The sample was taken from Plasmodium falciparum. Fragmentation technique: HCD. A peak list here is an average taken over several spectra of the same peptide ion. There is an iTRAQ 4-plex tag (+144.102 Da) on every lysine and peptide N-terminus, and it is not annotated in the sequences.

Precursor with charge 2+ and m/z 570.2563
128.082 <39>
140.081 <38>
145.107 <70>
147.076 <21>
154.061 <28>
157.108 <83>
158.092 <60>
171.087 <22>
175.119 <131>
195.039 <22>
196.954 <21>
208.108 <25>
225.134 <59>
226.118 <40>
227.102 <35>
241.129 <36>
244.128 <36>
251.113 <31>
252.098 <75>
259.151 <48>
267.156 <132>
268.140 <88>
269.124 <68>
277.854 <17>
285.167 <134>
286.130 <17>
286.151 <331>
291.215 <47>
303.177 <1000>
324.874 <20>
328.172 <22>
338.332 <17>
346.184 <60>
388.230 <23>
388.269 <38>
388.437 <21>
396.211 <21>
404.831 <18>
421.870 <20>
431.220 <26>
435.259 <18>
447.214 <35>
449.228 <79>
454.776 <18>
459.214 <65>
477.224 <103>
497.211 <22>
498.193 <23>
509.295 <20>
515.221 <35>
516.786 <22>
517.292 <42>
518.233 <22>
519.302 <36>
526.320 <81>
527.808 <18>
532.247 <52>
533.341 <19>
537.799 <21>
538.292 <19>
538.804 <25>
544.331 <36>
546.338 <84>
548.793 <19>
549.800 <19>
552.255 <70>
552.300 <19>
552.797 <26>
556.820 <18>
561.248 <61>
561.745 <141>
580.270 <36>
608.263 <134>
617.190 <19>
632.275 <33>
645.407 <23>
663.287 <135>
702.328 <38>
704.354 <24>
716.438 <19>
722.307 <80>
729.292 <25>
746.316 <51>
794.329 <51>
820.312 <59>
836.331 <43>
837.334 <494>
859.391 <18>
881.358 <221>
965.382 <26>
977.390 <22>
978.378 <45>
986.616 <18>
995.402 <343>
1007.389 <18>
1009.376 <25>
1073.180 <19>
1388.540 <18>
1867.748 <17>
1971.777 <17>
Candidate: NSMMNDQR
Estimated confidence: 99%
Next best: none
Modifications: only the fixed ones
Theoretical neutral mass: 1138.4981 Da
Bonds covered: 7 of 7
Order taken from the database: none
Assignments:
| m/z | ion |
|---|---|
| 145.11 | whole tag |
| 157.11 | y1-H2O+ |
| 158.09 | y1-NH3+ |
| 175.12 | y1+ |
| 259.15 | b1+ |
| 285.17 | y2-H2O+ |
| 286.15 | y2-NH3+ |
| 303.18 | y2+ |
| 328.17 | b2-H2O+ |
| 346.18 | b2+ |
| 449.23 | a3+ |
| 459.21 | b3-H2O+ |
| 477.22 | b3+ |
| 515.22 | y4-NH3+ |
| 532.25 | y4+ |
| 561.25 | precursor-H2O++ |
| 561.75 | precursor-NH3++ |
| 580.27 | a4+ |
| 608.26 | b4+ |
| 663.29 | y5+ |
| 722.31 | b5+ |
| 794.33 | y6+ |
| 820.31 | b6-NH3+ |
| 837.33 | b6+ |
| 881.36 | y7+ |